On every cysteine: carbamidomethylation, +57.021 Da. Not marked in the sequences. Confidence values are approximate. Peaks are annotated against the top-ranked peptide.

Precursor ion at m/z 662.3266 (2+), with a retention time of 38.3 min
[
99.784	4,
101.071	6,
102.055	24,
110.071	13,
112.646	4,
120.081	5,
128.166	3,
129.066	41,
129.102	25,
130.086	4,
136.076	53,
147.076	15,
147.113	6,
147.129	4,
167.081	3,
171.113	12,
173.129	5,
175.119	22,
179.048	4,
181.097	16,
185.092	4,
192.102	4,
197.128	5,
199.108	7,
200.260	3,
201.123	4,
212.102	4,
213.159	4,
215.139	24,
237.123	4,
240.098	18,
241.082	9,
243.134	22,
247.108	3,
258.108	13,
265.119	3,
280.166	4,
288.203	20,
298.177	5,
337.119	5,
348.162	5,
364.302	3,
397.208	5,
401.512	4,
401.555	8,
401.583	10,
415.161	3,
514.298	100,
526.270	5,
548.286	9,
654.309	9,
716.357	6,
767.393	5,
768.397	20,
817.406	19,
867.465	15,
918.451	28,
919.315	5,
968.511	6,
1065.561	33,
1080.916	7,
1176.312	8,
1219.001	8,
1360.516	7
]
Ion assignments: 514.298 is y4, 136.076 is immonium Y, 918.451 is y8, 215.139 is a2, 102.055 is a1, 243.134 is b2, 175.119 is y1, 288.203 is y2, 817.406 is y7, 716.357 is y6, 237.123 is int(YT-CO), 265.119 is int(YT), 247.108 is int(YT-H2O)
ID: ELYTTSDPEIR
Estimated probability: 0.99
PTMs: none; Precursor mass error: +2.4 ppm; Bonds covered: 7 of 10; Species: Schistosoma mansoni; Order not shown by the fragments: E1-L2, S6-D7, P8-E9

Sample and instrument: Taxon: Schistosoma mansoni. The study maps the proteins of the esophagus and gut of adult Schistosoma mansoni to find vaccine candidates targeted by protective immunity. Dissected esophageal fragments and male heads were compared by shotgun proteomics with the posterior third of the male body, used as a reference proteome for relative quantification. Recorded for this sample: material: esophageal fragment; time: adult, 45 days after mouse infection. The digestion used trypsin.